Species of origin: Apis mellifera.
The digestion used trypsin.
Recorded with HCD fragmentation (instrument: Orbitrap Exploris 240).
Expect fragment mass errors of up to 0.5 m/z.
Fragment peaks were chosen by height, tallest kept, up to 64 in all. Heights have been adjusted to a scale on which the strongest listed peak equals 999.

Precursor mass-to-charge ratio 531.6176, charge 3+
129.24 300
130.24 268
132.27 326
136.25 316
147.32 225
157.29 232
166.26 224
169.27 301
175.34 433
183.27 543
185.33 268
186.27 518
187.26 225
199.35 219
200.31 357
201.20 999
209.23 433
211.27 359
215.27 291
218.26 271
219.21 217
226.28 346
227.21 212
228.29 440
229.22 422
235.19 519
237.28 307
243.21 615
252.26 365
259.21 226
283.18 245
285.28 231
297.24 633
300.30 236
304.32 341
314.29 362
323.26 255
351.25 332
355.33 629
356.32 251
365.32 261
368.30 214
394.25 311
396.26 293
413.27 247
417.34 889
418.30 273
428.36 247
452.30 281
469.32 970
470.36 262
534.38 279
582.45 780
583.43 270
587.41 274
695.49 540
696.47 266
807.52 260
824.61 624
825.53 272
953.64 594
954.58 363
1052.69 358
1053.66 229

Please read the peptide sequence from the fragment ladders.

Precursor record: m/z 531.6176 | charge 3+ | neutral mass 1591.831 Da.

y ladder, read from the C-terminal end, beginning with water plus a proton (19.018):
y1 147.32: +128.30 = K/Q
y2 218.26: +70.94 = A
y3 355.33: +137.07 = H
y4 469.32: +113.99 = N
y5 582.45: +113.13 = L/I
y6 695.49: +113.04 = L/I
y7 824.61: +129.12 = E
y8 953.64: +129.03 = E
y9 1052.69: +99.05 = V
Whole peptide (MH+) minus the last y ion: 540.15 = an unassigned stretch

Result: (540.15 Da)VEELLNHA(K/Q), incomplete where a mass is shown. Read L as L or I.

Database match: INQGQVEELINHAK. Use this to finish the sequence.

540.15: INQGQ, 540.266 by calculation
The whole peptide comes to 1591.832 Da, against 1591.831 measured.

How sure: confident
Fragment assignments:
- y1+, 147.32
- y2+, 218.26
- y3+, 355.33
- y4+, 469.32
- y4++, 235.19
- y5+, 582.45
- y6+, 695.49
- y7+, 824.61
- y8+, 953.64
- y9+, 1052.69
- b2+, 228.29
- y1-H2O+, 129.24
- y4-NH3+, 452.30
- y7-NH3+, 807.52
- b4-NH3+, 396.26
- a2+ or y2-H2O+, 200.31
- y4+ isotope, 470.36
- y5+ isotope, 583.43
- y6+ isotope, 696.47
- y7+ isotope, 825.53
- y8+ isotope, 954.58
- y9+ isotope, 1053.66